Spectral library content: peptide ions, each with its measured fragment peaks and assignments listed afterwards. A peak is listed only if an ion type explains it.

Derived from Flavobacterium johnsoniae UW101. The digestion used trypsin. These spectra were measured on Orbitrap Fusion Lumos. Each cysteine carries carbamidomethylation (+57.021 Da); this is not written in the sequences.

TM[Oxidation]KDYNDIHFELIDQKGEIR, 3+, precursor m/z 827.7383
(175.118, 22) <y1>
(185.091, 24) <b2-CH4SO>
(249.089, 33) <b2>
(251.149, 15) <int IH>
(285.134, 12) <int HF>
(288.202, 49) <y2>
(393.138, 8) <int DYN>
(428.213, 12) <b4-CH4SO>
(474.266, 31) <y4>
(508.167, 13) <int DYND>
(527.260, 12) <int IHFE>
(567.746, 10) <b9²⁺>
(602.362, 17) <y5>
(641.281, 8) <b10²⁺>
(655.274, 8) <b5>
(674.367, 14) <y11²⁺>
(705.801, 11) <b11²⁺>
(713.393, 15) <y6-NH3>
(730.419, 82) <y6>
(742.895, 42) <y12²⁺>
(745.045, 11) <y18³⁺>
(799.437, 27) <y13²⁺>
(806.409, 14) <prec-CH4SO³⁺>
(806.740, 25) <prec-CH4SO³⁺ isotope>
(820.347, 11) <b7-CH4SO>
(822.071, 8) <prec-NH3³⁺>
(845.446, 75) <y7>
(884.344, 20) <b7>
(913.968, 12) <y15²⁺>
(933.427, 7) <b8-CH4SO>
(958.529, 63) <y8>
(986.994, 8) <y16-NH3²⁺>
(995.504, 24) <y16²⁺>
(996.004, 35) <y16²⁺ isotope>
(997.427, 15) <b8>
(1044.008, 7) <y17-H2O²⁺>
(1053.015, 50) <y17²⁺>
(1071.613, 61) <y9>
(1108.055, 9) <y18-H2O²⁺>
(1117.062, 50) <y18²⁺>
(1182.646, 10) <y10-H2O>
(1183.637, 11) <y10-NH3>
(1200.655, 77) <y10>
(1347.723, 100) <y11>
(1484.779, 38) <y12>
(1597.859, 10) <y13>
Match probability: 99%

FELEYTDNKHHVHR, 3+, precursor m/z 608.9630
(175.118, 38) <y1>
(215.138, 25) <int EL-CO>
(243.133, 25) <int EL>
(249.123, 100) <a2>
(277.118, 96) <b2>
(312.177, 26) <y2>
(548.304, 48) <y4>
(572.290, 32) <y9²⁺>
(653.823, 50) <y10²⁺>
(685.361, 33) <y5>
(718.344, 20) <y11²⁺>
(718.844, 31) <y11²⁺ isotope>
(774.885, 61) <y12²⁺>
(830.894, 17) <y13-NH3²⁺>
Match probability: 99%

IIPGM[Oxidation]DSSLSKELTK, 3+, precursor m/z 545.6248
(147.112, 27) <y1>
(155.081, 9) <int PG>
(199.180, 100) <a2>
(227.175, 29) <b2>
(248.160, 10) <y2>
(361.244, 9) <y3>
(417.142, 15) <int PGM[Oxidation]D>
(470.237, 46) <y13³⁺>
(490.286, 10) <y4>
(504.173, 7) <int PGM[Oxidation]DS>
(591.208, 5) <int PGM[Oxidation]DSS>
(618.377, 7) <y5>
(624.325, 15) <y12-CH4SO²⁺>
(627.815, 13) <y11²⁺>
(656.325, 13) <y12²⁺>
(672.852, 50) <y13-CH4SO²⁺>
(695.847, 16) <y13-H2O²⁺>
(704.852, 70) <y13²⁺>
(705.413, 15) <y6>
(992.561, 21) <y9>
(1107.582, 16) <y10>
Match probability: 99%